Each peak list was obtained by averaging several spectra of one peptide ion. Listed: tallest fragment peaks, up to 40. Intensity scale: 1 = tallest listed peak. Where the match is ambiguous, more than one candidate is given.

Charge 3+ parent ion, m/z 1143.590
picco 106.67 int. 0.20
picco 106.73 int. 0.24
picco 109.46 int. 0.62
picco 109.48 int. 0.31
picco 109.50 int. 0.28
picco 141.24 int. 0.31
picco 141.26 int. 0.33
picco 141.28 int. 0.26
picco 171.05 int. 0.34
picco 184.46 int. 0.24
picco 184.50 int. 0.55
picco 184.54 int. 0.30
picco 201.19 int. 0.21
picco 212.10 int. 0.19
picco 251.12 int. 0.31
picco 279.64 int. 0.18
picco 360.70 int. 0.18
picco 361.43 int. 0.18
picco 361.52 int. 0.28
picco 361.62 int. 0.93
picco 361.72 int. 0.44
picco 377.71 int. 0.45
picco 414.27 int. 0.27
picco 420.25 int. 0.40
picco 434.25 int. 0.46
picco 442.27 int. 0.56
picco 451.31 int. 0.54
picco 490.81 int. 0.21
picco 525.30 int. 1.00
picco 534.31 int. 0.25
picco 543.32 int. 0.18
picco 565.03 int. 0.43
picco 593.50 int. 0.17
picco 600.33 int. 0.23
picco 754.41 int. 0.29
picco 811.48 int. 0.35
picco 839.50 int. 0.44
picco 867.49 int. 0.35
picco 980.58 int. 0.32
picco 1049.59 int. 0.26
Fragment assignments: 212.10: int(PN), 377.71: b5(2+), 414.27: a1, 434.25: b6(2+), 442.27: b1, 451.31: y1, 525.30: b2-H2O, 534.31: b8(2+), 543.32: b2, 600.33: b3, 754.41: b5, 811.48: y4, 839.50: a6, 867.49: b6, 980.58: b7, 1049.59: b8-H2O
Possible sequences:
1) (+304.21)-HTGPGILSMANAGPNTN(+0.98)GSQFFIC(+57.02)TVK(+304.21) [0.50]
2) (+304.21)-HTGPGILSMAN(+0.98)AGPNTNGSQFFIC(+57.02)TVK(+304.21) [0.15]
3) (+304.21)-HTGPGILSMANAGPN(+0.98)TNGSQFFIC(+57.02)TVK(+304.21) [0.15]
4) (+304.21)-HTGPGILSMANAGPNTNGSQ(+0.98)FFIC(+57.02)TVK(+304.21) [0.10]
The peaks do not settle the modification site.
Protein match: Peptidyl-prolyl cis-trans isomerase CYP20-3, chloroplastic (CYP20-3, P34791)
Position in protein: 183-209

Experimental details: The sample was prepared from Arabidopsis thaliana. Fragmentation used: HCD.